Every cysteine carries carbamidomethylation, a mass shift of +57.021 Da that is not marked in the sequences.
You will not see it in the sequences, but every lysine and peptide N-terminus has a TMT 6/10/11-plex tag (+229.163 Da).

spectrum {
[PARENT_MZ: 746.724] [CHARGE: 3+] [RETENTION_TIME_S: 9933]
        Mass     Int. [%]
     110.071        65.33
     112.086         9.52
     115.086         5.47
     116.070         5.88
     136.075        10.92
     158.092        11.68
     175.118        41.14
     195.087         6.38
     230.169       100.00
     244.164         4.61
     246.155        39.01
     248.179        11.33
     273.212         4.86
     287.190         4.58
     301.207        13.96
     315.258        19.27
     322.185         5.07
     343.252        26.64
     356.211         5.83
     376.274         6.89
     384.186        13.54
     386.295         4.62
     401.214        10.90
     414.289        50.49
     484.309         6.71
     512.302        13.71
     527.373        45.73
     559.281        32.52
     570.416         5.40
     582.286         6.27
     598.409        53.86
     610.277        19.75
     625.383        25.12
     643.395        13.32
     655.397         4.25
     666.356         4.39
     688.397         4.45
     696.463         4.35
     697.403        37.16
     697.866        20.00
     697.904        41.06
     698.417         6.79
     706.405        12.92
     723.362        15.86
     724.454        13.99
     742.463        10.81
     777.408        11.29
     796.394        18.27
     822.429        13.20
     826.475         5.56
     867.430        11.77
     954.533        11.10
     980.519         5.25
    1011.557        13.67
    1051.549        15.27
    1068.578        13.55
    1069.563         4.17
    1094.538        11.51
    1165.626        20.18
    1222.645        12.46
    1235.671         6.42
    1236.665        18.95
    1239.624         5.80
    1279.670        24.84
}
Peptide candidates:
1. GS[Phospho]GVLVHGGPGGGAGAVVVPER, almost certain
PTMs: phosphorylation on S2 | Elemental formula: C91[13C]4H158N28[15N]O31P | Matched intensity: 45% | Cleavages seen: 14 of 21 | Organism: Chlamydomonas reinhardtii | Measured neutral mass: 2237.150 Da | Stretches of unproven order: S2-V4, G13-A14, G15-A16, P20-E21
Peak identities: 230.169 whole tag, 110.071 imm H, 175.118 y1, 625.383 b5-H3PO4, 1279.670 y15, 1165.626 y13, 610.277 b4, 723.362 b5, 1051.549 y12-NH3, 724.454 b6-H3PO4, 512.302 b4-H3PO4, 1011.557 y11, 1068.578 y12, 384.186 y3-NH3, 822.429 b6, 1222.645 y14, 158.092 y1-NH3, 954.533 y10, 401.214 y3, 112.086 imm R-NH3, 698.417 y6, 582.286 a4, 356.211 b2-H3PO4, 826.475 y8, 287.190 b1

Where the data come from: Organism of origin: Chlamydomonas reinhardtii. Sample details: method: TMT 6-plex, Q Exactive Plus. Enzymatic digestion was performed using trypsin. Spectra were acquired by HCD fragmentation.